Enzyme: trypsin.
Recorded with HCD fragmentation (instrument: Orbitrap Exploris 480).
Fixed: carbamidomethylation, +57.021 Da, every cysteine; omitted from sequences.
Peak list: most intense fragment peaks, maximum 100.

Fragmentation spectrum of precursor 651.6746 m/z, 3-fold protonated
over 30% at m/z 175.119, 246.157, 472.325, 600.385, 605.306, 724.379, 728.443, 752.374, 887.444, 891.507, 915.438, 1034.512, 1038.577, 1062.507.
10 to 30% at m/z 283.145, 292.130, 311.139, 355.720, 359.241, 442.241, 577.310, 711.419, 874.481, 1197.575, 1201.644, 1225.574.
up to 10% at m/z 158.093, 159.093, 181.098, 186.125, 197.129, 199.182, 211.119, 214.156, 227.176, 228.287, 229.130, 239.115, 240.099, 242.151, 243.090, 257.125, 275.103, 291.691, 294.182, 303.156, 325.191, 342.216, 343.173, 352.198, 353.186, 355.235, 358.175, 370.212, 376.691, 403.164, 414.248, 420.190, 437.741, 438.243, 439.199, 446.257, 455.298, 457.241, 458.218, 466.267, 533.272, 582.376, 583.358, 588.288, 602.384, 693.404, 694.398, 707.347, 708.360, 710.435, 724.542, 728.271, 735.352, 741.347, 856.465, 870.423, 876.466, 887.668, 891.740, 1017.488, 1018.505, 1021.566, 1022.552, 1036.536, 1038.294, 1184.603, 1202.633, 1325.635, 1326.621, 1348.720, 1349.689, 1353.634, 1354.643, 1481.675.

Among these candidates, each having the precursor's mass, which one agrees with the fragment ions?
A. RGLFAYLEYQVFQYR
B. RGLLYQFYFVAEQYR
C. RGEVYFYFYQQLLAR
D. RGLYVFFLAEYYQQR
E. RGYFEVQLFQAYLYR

C, namely RGEVYFYFYQQLLAR. Matched b and y fragment ions: 1 for A, 1 for B, 23 for C, 2 for D and 4 for E.

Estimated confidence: 0.99
Ion assignments: 175.119 is y1; 246.157 is y2; 359.241 is y3; 472.325 is y4; 600.385 is y5; 728.443 is y6; 891.507 is y7; 446.257 is y7++; 1038.577 is y8; 1201.644 is y9; 1348.720 is y10; 343.173 is b3; 442.241 is b4; 605.306 is b5; 303.156 is b5++; 752.374 is b6; 376.691 is b6++; 915.438 is b7; 458.218 is b7++; 1062.507 is b8; 1225.574 is b9; 1353.634 is b10; 741.347 is b11++; 158.093 is y1-NH3; 229.130 is y2-NH3; 342.216 is y3-NH3; 455.298 is y4-NH3; 583.358 is y5-NH3; 711.419 is y6-NH3; 874.481 is y7-NH3; 437.741 is y7-NH3++; 1184.603 is y9-NH3; 735.352 is b6-NH3; 414.248 is a4; 577.310 is a5; 724.379 is a6; 887.444 is a7; 1034.512 is a8; 1197.575 is a9; 1325.635 is a10; 199.182 is internal LL-CO; 214.156 is internal QL-CO; 227.176 is internal LL; 242.151 is internal QL; 257.125 is internal QQ; 283.145 is internal YF-CO; 292.130 is internal YQ; 311.139 is internal YF; 355.235 is internal QLL; 370.212 is internal QQL; 420.190 is internal YQQ; 439.199 is internal FYQ; 533.272 is internal YQQL; 1354.643 is b10 13C